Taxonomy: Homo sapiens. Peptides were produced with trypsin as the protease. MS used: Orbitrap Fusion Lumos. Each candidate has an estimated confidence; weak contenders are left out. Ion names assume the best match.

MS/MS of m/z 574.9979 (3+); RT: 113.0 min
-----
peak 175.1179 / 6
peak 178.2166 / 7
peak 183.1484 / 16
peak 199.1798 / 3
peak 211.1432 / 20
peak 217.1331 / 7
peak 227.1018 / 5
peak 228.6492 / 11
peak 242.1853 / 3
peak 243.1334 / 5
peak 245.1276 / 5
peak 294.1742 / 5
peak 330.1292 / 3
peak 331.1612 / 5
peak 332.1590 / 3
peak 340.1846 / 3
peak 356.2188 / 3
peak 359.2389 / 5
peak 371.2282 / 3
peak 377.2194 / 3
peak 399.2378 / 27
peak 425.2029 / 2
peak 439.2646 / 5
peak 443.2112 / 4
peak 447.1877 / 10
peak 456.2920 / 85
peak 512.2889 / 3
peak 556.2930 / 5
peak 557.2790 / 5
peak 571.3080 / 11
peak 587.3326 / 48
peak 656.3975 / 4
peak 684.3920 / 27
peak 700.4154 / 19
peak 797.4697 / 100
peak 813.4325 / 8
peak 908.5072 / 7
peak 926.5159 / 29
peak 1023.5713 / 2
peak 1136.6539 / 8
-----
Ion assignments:
797.4697 b7
456.2920 y4
587.3326 y5
926.5159 b8
684.3920 b6
399.2378 b7^2
211.1432 int. PL
700.4154 y6
183.1484 int. PL-CO
228.6492 y4^2
571.3080 b5
1136.6539 b10
908.5072 b8-H2O
175.1179 y1
439.2646 y4-NH3
243.1334 int. EL
227.1018 int. EP
359.2389 y3
656.3975 a6
443.2112 int. EAEL
330.1292 int. EAE
356.2188 int. ELL
242.1853 b2
512.2889 b9^2
340.1846 int. LEP
371.2282 b3
1023.5713 b9
Top hit: LKEAELLEPLMPAIR (0.99)
Calculated mass: 1721.9750 Da; Error: -1.8 ppm; Explained intensity: 87%; Backbone bonds with an ion: 11 of 14; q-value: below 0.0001; Species: Homo sapiens; Order not fixed by the main ion series: L1-K2, A4-E5, A13-I14